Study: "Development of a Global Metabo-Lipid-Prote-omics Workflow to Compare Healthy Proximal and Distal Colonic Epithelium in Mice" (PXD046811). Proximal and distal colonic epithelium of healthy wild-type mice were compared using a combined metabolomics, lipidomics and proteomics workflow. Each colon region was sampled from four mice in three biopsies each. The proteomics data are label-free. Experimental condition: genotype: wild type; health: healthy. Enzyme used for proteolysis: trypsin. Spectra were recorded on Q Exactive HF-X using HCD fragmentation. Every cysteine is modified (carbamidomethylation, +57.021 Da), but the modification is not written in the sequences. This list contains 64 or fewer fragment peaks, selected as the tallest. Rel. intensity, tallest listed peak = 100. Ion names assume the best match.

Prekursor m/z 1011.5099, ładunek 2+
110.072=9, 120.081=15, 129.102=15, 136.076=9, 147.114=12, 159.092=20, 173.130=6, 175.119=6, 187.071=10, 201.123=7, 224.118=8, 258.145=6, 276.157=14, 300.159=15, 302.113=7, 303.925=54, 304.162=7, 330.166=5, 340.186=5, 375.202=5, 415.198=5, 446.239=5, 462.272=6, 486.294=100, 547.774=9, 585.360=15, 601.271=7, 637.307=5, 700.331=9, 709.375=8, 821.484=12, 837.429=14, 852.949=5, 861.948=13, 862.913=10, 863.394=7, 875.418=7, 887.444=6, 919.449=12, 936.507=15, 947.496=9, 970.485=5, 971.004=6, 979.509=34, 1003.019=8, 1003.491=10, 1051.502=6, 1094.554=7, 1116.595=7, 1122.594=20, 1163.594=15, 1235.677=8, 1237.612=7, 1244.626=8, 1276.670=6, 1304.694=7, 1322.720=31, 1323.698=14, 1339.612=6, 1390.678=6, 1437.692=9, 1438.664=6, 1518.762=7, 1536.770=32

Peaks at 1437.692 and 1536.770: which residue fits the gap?
The spacing of 99.078 matches valine (V), whose residue mass is 99.068.

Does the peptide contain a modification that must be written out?
No, there is none to report.

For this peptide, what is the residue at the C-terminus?
Lysine, symbol K.

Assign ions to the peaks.
| m/z | ion |
|---|---|
| 110.072 | immonium H |
| 129.102 | y1-H2O |
| 147.114 | y1 |
| 159.092 | immonium W |
| 173.130 | int SL-CO |
| 187.071 | b2 |
| 201.123 | int SL |
| 258.145 | y2-H2O |
| 276.157 | y2 |
| 300.159 | b3 |
| 302.113 | int WD |
| 340.186 | int PLE |
| 415.198 | int IWD |
| 486.294 | y4 |
| 585.360 | y5 |
| 601.271 | b5 |
| 700.331 | b6 |
| 821.484 | y7 |
| 852.949 | y14-H2O++ |
| 861.948 | y14++ |
| 936.507 | y8 |
| 1003.019 | precursor-NH3++ |
| 1122.594 | y9 |
| 1235.677 | y10 |
| 1304.694 | y11-H2O |
| 1322.720 | y11 |
| 1437.692 | b12 |
| 1518.762 | b13-H2O |
| 1536.770 | b13 |

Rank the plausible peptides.
GEIWDVSLWDHVVPLEK (0.90)

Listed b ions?
b2, b3, b5, b6, b12 and b13.

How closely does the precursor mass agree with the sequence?
Calc. m/z 1011.5202, error -10.2 ppm.